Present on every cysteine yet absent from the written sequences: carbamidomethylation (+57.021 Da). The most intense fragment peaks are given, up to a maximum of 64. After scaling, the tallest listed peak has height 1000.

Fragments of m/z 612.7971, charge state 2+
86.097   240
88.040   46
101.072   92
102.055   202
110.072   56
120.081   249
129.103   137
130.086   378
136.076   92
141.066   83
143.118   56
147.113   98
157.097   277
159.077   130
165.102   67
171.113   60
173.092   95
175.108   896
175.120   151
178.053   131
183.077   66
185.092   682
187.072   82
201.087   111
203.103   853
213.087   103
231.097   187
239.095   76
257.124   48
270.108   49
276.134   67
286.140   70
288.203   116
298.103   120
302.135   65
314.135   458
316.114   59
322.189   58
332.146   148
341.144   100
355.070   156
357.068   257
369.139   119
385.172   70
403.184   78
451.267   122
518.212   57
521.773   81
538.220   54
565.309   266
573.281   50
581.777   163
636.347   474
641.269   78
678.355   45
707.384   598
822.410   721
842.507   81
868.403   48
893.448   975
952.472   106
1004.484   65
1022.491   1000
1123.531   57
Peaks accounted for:
86.097	imm(L/I)
88.040	imm(D)
102.055	imm(E)
136.076	imm(Y)
159.077	int AD-CO
173.092	int EA-CO
175.108	a2
175.120	y1
183.077	int EA-H2O
185.092	b2-H2O
187.072	int AD
201.087	int EA
203.103	b2
213.087	int TE-H2O
231.097	int TE
257.124	int AAN
288.203	y2
298.103	int EAD-H2O
302.135	int TEA
314.135	b3-H2O
316.114	int EAD
332.146	b3
385.172	b4-H2O
403.184	b4
451.267	y3
518.212	b5
565.309	y4
636.347	y5
707.384	y6
822.410	y7
893.448	y8
1004.484	y9-H2O
1022.491	y9
1123.531	y10
Hits:
1. TTEADAANYIR 99%
Formula: C51H81N15O20
Calculated monoisotopic mass: 1223.5782 Da
Precursor error: +1.2 ppm
Backbone bonds with an ion: 10 of 10
Measured neutral mass: 1223.580 Da
Order taken from the database: none

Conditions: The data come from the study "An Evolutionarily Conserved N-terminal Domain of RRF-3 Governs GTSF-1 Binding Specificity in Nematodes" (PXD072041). The study's record names Caenorhabditis briggsae and Pristionchus pacificus. Conditions of this sample: material: whole animals (gravid adults); genotype: wild type; treatment: IgG control (rabbit IgG); time: adult; extract: immunoprecipitation. Digestion was done with trypsin. Spectra from Q Exactive Plus, fragmentation method HCD.